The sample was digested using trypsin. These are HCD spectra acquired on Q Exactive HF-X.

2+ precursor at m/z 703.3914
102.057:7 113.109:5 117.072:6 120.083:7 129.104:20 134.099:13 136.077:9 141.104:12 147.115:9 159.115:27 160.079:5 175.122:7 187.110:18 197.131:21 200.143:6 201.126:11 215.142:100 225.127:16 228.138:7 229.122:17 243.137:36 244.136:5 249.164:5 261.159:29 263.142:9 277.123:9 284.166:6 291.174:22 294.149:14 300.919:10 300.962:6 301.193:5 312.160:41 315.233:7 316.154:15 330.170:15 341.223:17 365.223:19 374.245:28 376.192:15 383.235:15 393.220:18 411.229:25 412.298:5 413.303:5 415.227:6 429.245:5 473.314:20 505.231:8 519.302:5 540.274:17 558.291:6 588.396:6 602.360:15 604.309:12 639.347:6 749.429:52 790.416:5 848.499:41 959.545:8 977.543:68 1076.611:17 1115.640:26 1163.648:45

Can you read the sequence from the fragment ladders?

The precursor has m/z 703.3914 and charge 2+, which gives a neutral mass of 1404.768 Da.

y ladder (C-terminus first), start = water + proton (19.018):
y1 147.115: +128.097 = K
y2 261.159: +114.044 = N
y3 374.245: +113.086 = L/I
y4 473.314: +99.069 = V
y5 602.360: +129.046 = E
y6 749.429: +147.069 = F
y7 848.499: +99.070 = V
y8 977.543: +129.044 = E
y9 1076.611: +99.068 = V
y10 1163.648: +87.037 = S
Last y ion to whole peptide (MH+): 242.13 = perhaps E + L/I, or K + N (order unknown)

In the b series, reading runs from the N-terminus and begins at a proton (1.007):
b2 243.137: +242.130 = perhaps E + L/I, or K + N (order unknown)
b3 330.170: +87.033 = S
b4 429.245: +99.075 = V

Sequence with mass gaps: [242.130]SVEVFEVLNK. Read L as L or I.

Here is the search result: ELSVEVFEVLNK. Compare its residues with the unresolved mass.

EL accounts for the 242.130 gap (calc. 242.127).
The peptide's calculated mass is 1404.750 Da.

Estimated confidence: 99%
Labelled peaks: y1 147.115 | y2 261.159 | y3 374.245 | y4 473.314 | y5 602.360 | y6 749.429 | y7 848.499 | y8 977.543 | y9 1076.611 | y10 1163.648 | b2 243.137 | b3 330.170 | b4 429.245 | y1-H2O 129.104 | b2-H2O 225.127 | b3-H2O 312.160 | b4-H2O 411.229 | b5-H2O 540.274 | b6-H2O 639.347 | a1 102.057 | a2 215.142 | SV-CO internal 159.115 | SV internal 187.110 | LN-CO internal 200.143 | LS internal 201.126 | LN internal 228.138 | VE internal 229.122 | FE internal 277.123 | SVE internal 316.154 | EVF internal 376.192 | SVEV internal 415.227 | F immonium 120.083